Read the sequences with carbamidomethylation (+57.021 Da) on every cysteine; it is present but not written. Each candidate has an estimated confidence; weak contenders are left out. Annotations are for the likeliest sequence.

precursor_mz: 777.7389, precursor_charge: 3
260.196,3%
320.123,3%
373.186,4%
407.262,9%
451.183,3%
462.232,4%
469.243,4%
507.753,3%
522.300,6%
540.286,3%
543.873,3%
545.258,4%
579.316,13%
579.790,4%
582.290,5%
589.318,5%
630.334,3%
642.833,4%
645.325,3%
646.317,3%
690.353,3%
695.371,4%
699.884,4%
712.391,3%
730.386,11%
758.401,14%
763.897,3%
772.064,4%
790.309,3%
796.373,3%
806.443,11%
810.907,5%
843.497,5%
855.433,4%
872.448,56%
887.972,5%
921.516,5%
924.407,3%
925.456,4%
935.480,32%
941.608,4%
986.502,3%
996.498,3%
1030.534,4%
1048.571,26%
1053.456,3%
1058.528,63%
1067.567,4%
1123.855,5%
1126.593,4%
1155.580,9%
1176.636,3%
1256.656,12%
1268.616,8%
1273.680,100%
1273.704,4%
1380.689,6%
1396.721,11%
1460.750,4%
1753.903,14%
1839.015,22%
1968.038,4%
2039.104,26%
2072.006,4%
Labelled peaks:
- 260.196: y2 +IK
- 407.262: y3 +F
- 522.300: y4 +N(deam)
- 579.316: y5 +G
- 806.443: y7 +NI
- 935.480: y8 +E
- 1048.571: y9 +L
- 1176.636: y10 +Q
- 1273.680: y11 +P
- 730.386: y12^2 +W
- 645.325: b6
- 758.401: b7 +L
- 872.448: b8 +N
- 1058.528: b9 +W
- 1155.580: b10 +P
- 1396.721: b12 +QL
- 2072.006: b18
- 1256.656: y11-NH3
- 986.502: y17-H2O^2
- 540.286: b5-H2O
- 855.433: b8-NH3
- 690.353: b12-NH3^2
- 1030.534: a9
- 772.064: precursor-NH3^3
- 320.123: internal-GN(deam)F
- 582.290: internal-PQLEN
- 695.371: internal-PQLENI
Peptide candidates:
1. KVNESSLNWPQLENIGN(deam)FIK: 98%
Formula: C105H163N27O33
Error: +1.8 ppm
Explained intensity: 68%
Bond coverage: 12 of 19
Neutral mass: 2330.195 Da
Order taken from the database: K1-S6, N14-I15, I19-K20

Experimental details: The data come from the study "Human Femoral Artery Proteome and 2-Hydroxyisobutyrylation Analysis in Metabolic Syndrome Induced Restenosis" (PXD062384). Material from Homo sapiens was analysed. Proteins were proteolysed with trypsin. Which instrument? timsTOF Pro. Charge deconvolution was applied to those fragments whose charge was readable.